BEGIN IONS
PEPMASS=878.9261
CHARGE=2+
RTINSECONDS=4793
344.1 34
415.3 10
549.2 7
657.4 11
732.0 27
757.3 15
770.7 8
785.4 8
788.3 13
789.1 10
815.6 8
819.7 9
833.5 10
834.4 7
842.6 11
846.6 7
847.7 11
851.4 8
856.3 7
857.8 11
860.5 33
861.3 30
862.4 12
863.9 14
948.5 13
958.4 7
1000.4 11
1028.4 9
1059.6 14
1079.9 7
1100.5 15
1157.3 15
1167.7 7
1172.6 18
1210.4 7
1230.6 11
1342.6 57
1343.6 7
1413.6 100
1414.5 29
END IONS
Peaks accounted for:
| m/z | ion |
|---|---|
| 344.1 | y3 |
| 415.3 | y4 |
| 657.4 | b6 |
| 757.3 | y7 |
| 1000.4 | b9 |
| 1100.5 | y10 |
| 1342.6 | b12 |
| 1343.6 | b12 13C |
| 1413.6 | b13 |
| 1414.5 | b13 13C |
Peptide candidates:
* DVDDLVDDIKDVAPEV - very likely, 90%
Mods: none
Calculated monoisotopic mass: 1755.8414 Da
Intensity explained: 45%
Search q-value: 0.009
Neutral mass: 1755.838 Da

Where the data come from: The peptides result from digestion with trypsin. Instrument used: LTQ Orbitrap Velos. Fragmentation used: CID. Fragments were measured at unit resolution, so match them within 0.5 m/z.